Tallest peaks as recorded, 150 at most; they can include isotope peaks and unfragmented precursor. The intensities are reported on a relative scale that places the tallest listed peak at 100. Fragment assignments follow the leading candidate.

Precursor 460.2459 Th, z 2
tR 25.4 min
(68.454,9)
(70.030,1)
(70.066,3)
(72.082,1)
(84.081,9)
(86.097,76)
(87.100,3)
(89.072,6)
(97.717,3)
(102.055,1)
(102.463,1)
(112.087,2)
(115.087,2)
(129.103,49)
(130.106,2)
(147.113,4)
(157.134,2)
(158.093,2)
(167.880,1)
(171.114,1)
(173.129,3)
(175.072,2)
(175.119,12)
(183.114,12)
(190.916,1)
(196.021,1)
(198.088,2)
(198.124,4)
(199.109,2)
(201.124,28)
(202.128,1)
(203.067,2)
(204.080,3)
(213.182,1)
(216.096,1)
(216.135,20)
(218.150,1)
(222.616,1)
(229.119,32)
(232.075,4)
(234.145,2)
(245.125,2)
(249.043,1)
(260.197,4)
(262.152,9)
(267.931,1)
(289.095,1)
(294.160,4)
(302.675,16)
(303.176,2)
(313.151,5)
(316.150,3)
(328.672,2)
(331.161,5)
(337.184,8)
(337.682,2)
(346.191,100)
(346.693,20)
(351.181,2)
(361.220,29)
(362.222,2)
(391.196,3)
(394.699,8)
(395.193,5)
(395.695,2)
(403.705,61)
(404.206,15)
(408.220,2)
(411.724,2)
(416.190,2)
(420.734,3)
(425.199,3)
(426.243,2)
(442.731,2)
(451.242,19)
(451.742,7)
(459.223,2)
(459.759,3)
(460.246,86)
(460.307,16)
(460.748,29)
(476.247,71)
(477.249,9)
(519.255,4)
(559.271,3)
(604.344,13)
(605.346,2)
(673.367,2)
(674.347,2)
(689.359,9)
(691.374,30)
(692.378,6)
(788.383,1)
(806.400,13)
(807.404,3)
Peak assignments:
346.191	y6^2+
460.246	p^2+
86.097	immonium L/I
476.247	y4
403.705	y7^2+
229.119	b2
691.374	y6
361.220	y3
460.748	p^2+ isotope
201.124	a2
216.135	int SK
346.693	y6^2+ isotope
451.242	p-H2O^2+
302.675	y5^2+
404.206	y7^2+ isotope
806.400	y7
604.344	y5
175.119	y1
477.249	y4 isotope
84.081	immonium K-NH3
262.152	y2
394.699	y7-H2O^2+
337.184	y6-H2O^2+
451.742	p-H2O^2+ isotope
692.378	y6 isotope
395.193	y7-NH3^2+
331.161	int DSK
313.151	int DSK-H2O
198.124	int SK-H2O
294.160	y5-NH3^2+
807.404	y7 isotope
559.271	b5
316.150	b3
87.100	immonium L/I isotope
362.222	y3 isotope
673.367	y6-H2O
112.087	immonium R-NH3
203.067	int DS
605.346	y5 isotope
303.176	y5^2+ isotope
158.093	y1-NH3
395.695	y7-NH3^2+ isotope
245.125	y2-NH3
674.347	y6-NH3
175.072	int DS-CO
337.682	y6-NH3^2+
788.383	y7-H2O
202.128	a2 isotope
72.082	immonium V
Candidate peptides:
* LDSKDVSR (0.99)
Modified residues: none; Precursor error: +0.2 ppm; Intensity explained: 81%; Backbone bonds with an ion: 7 of 7; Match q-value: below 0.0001; Organism: Staphylococcus aureus

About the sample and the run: The sample originates from Staphylococcus aureus. The study examines how the atypical small RNA RsaC of Staphylococcus aureus controls the oxidative stress response, manganese import and nutritional immunity. Label-free proteomics compared cytoplasmic proteins of tested strains grown for 6 h in BHI or in manganese-depleted (chelex-treated) BHI with or without added MnCl2. Experimental condition: material: cytoplasmic proteins; method: label-free nanoLC-MS/MS. Protease for the digest: trypsin.